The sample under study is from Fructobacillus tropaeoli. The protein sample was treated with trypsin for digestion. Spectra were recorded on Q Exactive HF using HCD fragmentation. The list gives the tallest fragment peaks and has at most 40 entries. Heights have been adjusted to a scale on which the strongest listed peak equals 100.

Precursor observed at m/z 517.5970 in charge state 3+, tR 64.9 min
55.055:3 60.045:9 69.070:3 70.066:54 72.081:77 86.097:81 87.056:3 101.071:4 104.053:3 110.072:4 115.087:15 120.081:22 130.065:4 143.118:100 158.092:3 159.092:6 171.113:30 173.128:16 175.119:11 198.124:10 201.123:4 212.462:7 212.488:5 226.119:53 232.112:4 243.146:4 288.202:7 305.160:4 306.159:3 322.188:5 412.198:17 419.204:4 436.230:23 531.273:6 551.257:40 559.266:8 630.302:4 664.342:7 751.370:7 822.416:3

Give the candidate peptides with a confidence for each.
1. AVPQWFASIDNFR | near certain, 99%

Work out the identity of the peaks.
{"y1": 175.119, "y2": 322.188, "y3": 436.230, "y4": 551.257, "y5": 664.342, "y6": 751.370, "y7": 822.416, "b2": 171.113, "y1-NH3": 158.092, "y2-NH3": 305.160, "y3-NH3": 419.204, "a2": 143.118, "internal SI-CO": 173.128, "internal PQ-CO": 198.124, "internal SI": 201.123, "internal PQ": 226.119, "internal PQW": 412.198, "internal PQWF": 559.266, "internal PQWFA": 630.302, "imm. S": 60.045, "imm. P": 70.066, "imm. V": 72.081, "imm. L/I": 86.097, "imm. N": 87.056, "imm. Q": 101.071, "imm. F": 120.081, "imm. W": 159.092}

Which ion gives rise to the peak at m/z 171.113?
m/z 171.113 corresponds to b2, i.e. the first 2 residues (AV), charge 1+.